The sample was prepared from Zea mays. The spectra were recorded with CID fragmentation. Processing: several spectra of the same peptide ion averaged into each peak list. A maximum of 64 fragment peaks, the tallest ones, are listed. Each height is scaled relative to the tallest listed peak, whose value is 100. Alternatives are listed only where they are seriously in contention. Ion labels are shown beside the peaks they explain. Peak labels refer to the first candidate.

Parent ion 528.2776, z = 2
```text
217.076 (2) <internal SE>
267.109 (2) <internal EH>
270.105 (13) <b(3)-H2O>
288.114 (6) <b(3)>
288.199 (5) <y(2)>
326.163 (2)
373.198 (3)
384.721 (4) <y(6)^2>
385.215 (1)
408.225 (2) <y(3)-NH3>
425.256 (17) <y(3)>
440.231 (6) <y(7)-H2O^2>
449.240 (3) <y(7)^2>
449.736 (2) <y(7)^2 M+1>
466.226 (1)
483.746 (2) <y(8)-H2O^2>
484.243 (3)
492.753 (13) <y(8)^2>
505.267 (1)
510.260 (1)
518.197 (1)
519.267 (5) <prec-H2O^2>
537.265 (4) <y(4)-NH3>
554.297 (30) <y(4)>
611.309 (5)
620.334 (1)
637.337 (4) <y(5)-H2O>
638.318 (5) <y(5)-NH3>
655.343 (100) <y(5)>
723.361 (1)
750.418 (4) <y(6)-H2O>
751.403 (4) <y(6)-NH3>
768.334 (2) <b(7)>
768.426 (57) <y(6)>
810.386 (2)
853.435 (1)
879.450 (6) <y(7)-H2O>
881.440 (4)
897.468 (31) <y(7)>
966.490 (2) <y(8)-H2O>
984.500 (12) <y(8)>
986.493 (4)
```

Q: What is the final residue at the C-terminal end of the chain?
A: The residue is arginine (R).

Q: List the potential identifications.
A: ASEITEHIR
Posterior probability: 99%